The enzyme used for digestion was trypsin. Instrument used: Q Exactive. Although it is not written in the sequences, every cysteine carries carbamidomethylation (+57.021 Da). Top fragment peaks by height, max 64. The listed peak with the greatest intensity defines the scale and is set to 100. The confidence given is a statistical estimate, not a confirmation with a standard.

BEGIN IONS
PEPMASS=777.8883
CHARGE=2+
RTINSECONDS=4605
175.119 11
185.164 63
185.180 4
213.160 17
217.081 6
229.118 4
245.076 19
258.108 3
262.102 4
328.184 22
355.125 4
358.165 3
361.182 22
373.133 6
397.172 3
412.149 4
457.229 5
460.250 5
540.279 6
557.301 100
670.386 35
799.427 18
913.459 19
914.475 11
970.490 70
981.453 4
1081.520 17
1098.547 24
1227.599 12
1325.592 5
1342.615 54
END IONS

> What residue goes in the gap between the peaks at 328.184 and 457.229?
Taking the difference yields 129.045, in agreement with glutamate (E), residue mass 129.043.

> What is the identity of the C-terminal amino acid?
R, that is, arginine.

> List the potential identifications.
VIDEQGNELPVGER
Confidence: 99%

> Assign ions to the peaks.
- 557.301: y5
- 970.490: y9
- 185.164: a2
- 1342.615: y12
- 670.386: y6
- 1098.547: y10
- 361.182: y3
- 328.184: b3
- 245.076: internal-DE
- 913.459: y8
- 799.427: y7
- 1081.520: y10-17
- 213.160: b2
- 1227.599: y11
- 175.119: y1
- 217.081: internal-DE-28
- 540.279: y5-17
- 373.133: internal-DEQ
- 460.250: y4
- 1325.592: y12-17
- 457.229: b4
- 981.453: b9-17
- 229.118: internal-ID
- 355.125: internal-DEQ-18
- 258.108: internal-EQ